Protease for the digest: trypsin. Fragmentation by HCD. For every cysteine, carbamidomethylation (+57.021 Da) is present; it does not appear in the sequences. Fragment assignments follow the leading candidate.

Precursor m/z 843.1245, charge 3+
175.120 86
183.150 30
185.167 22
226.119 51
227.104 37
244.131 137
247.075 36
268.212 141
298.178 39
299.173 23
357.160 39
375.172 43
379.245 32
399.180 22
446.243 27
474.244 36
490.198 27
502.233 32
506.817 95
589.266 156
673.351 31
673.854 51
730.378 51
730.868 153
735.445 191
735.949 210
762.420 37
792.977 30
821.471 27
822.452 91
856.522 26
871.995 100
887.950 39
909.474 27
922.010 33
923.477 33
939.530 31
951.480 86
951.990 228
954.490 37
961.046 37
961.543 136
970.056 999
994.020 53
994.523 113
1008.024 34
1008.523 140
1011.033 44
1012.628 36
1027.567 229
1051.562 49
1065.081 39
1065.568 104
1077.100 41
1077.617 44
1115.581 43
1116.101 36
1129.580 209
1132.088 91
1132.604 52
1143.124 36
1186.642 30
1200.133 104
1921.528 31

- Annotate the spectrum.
  y1 at 175.12, y7 at 856.52, y8 at 1012.63, y8^2 at 506.82, y12^2 at 735.45, y14^2 at 821.47, y15^2 at 872.00, y17^2 at 970.06, y18^2 at 1027.57, y19^2 at 1077.10, y21^2 at 1200.13, b2 at 244.13, b3 at 375.17, b4 at 474.24, b5 at 589.27, y17-H2O^2 at 961.05, y17-NH3^2 at 961.54, b2-H2O at 226.12, b2-NH3 at 227.10, b3-H2O at 357.16, a4 at 446.24, int(DM) at 247.08, int(PVT) at 298.18, y12^2 iso1 at 735.95

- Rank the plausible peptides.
  KDMVDPVTGDKLTDRDIIVLQR [confident, 99%]

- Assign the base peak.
  That peak, m/z 970.056, is y17^2: the last 17 residues (PVTGDKLTDRDIIVLQR), charge 2+.